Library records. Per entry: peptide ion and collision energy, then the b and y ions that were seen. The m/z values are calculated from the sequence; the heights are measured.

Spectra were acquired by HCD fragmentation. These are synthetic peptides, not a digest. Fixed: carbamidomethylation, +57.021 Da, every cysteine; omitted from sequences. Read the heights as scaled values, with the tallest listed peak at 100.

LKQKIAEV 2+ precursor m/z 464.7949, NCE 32
118.086=50 "y1+"
242.186=39 "b2+"
247.129=8 "y2+"
318.166=8 "y3+"
341.734=5 "b6++"
370.245=58 "b3+"
406.255=26 "b7++"
408.253=100 "y7++"
431.250=5 "y4+"
498.340=16 "b4+"
559.345=32 "y5+"
611.424=11 "b5+"
682.461=16 "b6+"
687.404=89 "y6+"
811.504=21 "b7+"

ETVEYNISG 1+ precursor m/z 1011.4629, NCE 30
231.098=29 "b2+"
276.155=16 "y3+"
330.166=49 "b3+"
459.209=100 "b4+"
622.272=44 "b5+"
736.315=38 "b6+"
849.399=40 "b7+"

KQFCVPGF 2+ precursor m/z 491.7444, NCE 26
166.086=15 "y1+"
223.108=2 "y2+"
257.161=1 "b2+"
282.634=1 "b4++"
320.160=100 "y3+"
332.168=2 "b5++"
380.694=2 "b6++"
404.229=3 "b3+"
419.229=4 "y4+"
564.260=7 "b4+"
663.328=82 "b5+"
817.403=16 "b7+"

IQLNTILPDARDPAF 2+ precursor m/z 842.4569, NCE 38
166.086=2 "y1+"
237.123=2 "y2+"
242.150=71 "b2+"
334.176=7 "y3+"
355.234=16 "b3+"
469.277=3 "b4+"
570.325=4 "b5+"
605.304=6 "y5+"
676.341=100 "y6+"
683.409=3 "b6+"
791.368=5 "y7+"
888.421=68 "y8+"
1001.505=44 "y9+"
1114.589=19 "y10+"
1215.637=13 "y11+"
1329.680=15 "y12+"
1442.764=16 "y13+"

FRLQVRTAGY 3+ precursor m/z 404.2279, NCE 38
182.081=100 "y1+"
239.103=18 "y2+"
273.163=3 "b4++"
304.177=23 "b2+"
322.698=2 "b5++"
400.748=58 "b6++"
417.261=13 "b3+"
451.272=40 "b7++"
486.791=26 "b8++"
515.301=56 "b9++"
532.304=2 "y9++"
545.319=32 "b4+"
567.289=8 "y5+"
644.388=19 "b5+"
666.357=8 "y6+"
901.537=1 "b7+"

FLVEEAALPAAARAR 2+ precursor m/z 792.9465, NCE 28
175.119=21 "y1+"
261.160=45 "b2+"
356.714=8 "y7++"
484.293=42 "y10++"
489.271=11 "b4+"
544.331=6 "y5+"
548.815=38 "y11++"
613.336=7 "y12++"
618.313=7 "b5+"
662.870=35 "y13++"
689.350=12 "b6+"
712.421=100 "y7+"
760.388=33 "b7+"
825.505=12 "y8+"
873.472=8 "b8+"
896.542=11 "y9+"
967.580=18 "y10+"
1096.622=8 "y11+"
1225.665=11 "y12+"
1410.774=10 "b14+"

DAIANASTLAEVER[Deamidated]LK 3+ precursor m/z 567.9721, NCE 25
147.113=8 "y1+"
187.071=18 "b2+"
260.197=3 "y2+"
300.155=19 "b3+"
371.193=5 "b4+"
546.325=6 "y4+"
556.273=3 "b6+"
573.822=4 "y10++"
609.340=8 "y11++"
645.393=6 "y5+"
666.362=35 "y12++"
701.880=100 "y13++"
758.422=37 "y14++"
774.436=8 "y6+"
845.473=8 "y7+"
958.557=2 "y8+"

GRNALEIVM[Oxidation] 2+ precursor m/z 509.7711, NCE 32
166.053=100 "y1+"
214.130=1 "b2+"
265.122=40 "y2+"
321.172=3 "b6++"
328.173=1 "b3+"
377.714=2 "b7++"
378.206=2 "y3+"
399.210=3 "b4+"
512.294=9 "b5+"
641.337=86 "b6+"
754.421=55 "b7+"
853.489=27 "b8+"

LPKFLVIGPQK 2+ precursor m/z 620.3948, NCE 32
147.113=11 "y1+"
211.144=17 "b2+"
275.171=3 "y2+"
339.239=15 "b3+"
372.224=23 "y3+"
429.246=63 "y4+"
486.307=24 "b4+"
515.326=33 "y9++"
542.330=40 "y5+"
563.853=100 "y10++"
599.392=10 "b5+"
641.398=33 "y6+"
698.460=23 "b6+"
754.482=47 "y7+"
811.544=11 "b7+"
868.565=7 "b8+"
901.551=87 "y8+"
1029.646=40 "y9+"
1093.677=3 "b10+"
1126.698=11 "y10+"